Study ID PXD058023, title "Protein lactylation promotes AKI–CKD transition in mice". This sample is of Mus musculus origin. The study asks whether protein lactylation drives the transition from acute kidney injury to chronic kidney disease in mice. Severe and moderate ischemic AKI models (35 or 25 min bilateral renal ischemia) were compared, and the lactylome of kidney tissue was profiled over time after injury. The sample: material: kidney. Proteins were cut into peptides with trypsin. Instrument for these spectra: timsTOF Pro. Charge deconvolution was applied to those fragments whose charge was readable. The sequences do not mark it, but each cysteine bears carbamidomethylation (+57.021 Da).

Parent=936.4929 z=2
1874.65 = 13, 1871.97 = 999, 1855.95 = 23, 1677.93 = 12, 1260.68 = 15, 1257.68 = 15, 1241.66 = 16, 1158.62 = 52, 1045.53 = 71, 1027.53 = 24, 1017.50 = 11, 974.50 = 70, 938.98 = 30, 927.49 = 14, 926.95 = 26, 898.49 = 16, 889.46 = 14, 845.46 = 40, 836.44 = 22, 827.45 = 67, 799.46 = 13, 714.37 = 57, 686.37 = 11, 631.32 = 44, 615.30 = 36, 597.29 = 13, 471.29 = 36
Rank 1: ISGDLEVLAEK[hydroxyisobutyryl]CPNLK
Reliability: 90%
Mods: hydroxyisobutyrylation on K11; Chemical formula: C81H138N20O28S; Monoisotopic mass: 1870.9710 Da; Mass error: +0.1 ppm; Precursor neutral mass: 1870.971 Da
Matched peaks: 471.29 is y_4, 597.29 is b_6-H2O, 615.30 is b_6, 631.32 is y_5, 686.37 is a_7, 714.37 is b_7, 799.46 is a_8, 827.45 is b_8, 836.44 is y_14^2+, 845.46 is y_6, 898.49 is b_9, 927.49 is prec-H2O^2+, 974.50 is y_7, 1027.53 is b_10, 1045.53 is y_8, 1158.62 is y_9, 1241.66 is b_11, 1257.68 is y_10, 1871.97 is prec